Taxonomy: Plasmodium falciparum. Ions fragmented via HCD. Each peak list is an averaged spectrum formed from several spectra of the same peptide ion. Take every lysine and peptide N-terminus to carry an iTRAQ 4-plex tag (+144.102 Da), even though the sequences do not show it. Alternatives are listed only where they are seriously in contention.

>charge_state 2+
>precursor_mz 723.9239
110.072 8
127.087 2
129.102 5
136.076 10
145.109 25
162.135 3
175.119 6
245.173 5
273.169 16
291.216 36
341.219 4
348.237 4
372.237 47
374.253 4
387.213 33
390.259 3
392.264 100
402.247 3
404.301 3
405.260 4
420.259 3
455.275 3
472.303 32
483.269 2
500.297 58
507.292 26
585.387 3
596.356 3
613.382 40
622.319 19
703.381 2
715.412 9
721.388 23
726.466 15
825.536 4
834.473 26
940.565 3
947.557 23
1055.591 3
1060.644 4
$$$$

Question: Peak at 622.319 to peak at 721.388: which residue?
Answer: Between the peaks lies a gap of 99.069, matching valine (V), for which the residue mass is 99.068.

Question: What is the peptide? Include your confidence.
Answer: QNIIIVDDTK (confidence 0.99)

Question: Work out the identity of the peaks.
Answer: 291.216 y_1, 392.264 y_2, 507.292 y_3, 622.319 y_4, 721.388 y_5, 834.473 y_6, 947.557 y_7, 1060.644 y_8, 273.169 b_1, 387.213 b_2, 500.297 b_3, 613.382 b_4, 726.466 b_5, 825.536 b_6, 940.565 b_7, 1055.591 b_8, 374.253 y_2-18, 703.381 y_5-18, 483.269 b_3-17, 596.356 b_4-17, 245.173 a_1, 472.303 a_3, 585.387 a_4, 715.412 precursor-17^2, 341.219 internal NII, 145.109 whole tag

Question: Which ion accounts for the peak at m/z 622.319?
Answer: m/z 622.319 is y_4: the last 4 residues (DDTK), charge 1+.